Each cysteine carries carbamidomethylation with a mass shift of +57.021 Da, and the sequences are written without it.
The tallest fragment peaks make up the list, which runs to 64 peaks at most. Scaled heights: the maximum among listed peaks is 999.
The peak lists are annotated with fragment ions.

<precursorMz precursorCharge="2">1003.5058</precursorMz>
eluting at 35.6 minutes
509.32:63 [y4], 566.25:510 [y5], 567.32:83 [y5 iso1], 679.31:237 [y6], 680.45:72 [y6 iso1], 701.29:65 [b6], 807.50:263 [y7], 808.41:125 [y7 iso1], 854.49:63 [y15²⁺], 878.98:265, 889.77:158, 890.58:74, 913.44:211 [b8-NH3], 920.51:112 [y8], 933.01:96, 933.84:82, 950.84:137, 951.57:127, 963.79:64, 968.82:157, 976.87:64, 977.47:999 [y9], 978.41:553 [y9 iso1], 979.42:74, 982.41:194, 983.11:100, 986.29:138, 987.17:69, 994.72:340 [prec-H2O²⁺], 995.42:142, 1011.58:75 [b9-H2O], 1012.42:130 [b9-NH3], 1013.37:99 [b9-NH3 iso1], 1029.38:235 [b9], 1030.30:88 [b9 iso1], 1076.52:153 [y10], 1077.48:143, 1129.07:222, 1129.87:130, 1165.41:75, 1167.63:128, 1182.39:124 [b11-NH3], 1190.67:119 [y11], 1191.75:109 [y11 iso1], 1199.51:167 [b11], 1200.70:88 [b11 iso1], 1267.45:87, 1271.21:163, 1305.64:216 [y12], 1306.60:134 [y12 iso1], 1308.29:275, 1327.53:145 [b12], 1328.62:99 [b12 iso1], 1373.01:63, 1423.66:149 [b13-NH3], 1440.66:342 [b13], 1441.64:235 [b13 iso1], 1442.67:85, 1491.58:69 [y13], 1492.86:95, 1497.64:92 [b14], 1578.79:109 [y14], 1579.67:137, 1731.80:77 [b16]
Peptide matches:
  NLAESWDNVGLQIGSFQK | 0.99
PTMs: none
Error: +3.3 ppm
Intensity explained: 66%
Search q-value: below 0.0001
Precursor neutral mass: 2004.997 Da
Order not shown by the fragments: N1-A3, S15-F16, Q17-K18

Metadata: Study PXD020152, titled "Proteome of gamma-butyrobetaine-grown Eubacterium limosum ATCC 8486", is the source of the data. The sample was taken from Eubacterium limosum. Proteome of Eubacterium limosum grown on gamma-butyrobetaine to identify enzymes for its demethylation. Four biological replicate cultures were analyzed; comparison to lactate-grown cells comes from earlier datasets. Sample details: strain: ATCC 8486; genome: CP019962.1; material: cells; treatment: gamma-butyrobetaine as growth substrate; dose: 50 mM; medium: defined anaerobic low salt medium. Protease used: trypsin. These spectra were measured on Orbitrap Fusion. MS2 resolution: low (0.5 m/z tolerance).